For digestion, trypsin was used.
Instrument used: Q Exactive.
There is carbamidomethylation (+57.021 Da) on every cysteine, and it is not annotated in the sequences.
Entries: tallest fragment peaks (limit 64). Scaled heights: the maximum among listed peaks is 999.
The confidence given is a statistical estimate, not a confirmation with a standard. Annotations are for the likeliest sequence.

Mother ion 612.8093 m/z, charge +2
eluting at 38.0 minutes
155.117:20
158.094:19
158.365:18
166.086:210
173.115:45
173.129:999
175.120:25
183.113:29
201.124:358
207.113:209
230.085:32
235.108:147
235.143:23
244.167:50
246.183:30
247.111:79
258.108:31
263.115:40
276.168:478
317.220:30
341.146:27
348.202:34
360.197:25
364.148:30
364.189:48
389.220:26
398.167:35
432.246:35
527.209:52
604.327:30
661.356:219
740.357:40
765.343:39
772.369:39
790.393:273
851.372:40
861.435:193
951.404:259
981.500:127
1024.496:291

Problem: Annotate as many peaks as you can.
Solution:
173.129,a2
183.113,b2-H2O
201.124,b2
207.113,internal YA-CO
235.108,internal YA
246.183,y2
258.108,internal AEG
317.220,y3
364.189,b3
432.246,y4
604.327,y6
661.356,y7
790.393,y8
861.435,y9
1024.496,y10

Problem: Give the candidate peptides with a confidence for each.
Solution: TVYAEGTADAVK - secure, 99%

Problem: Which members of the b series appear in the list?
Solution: b2 and b3.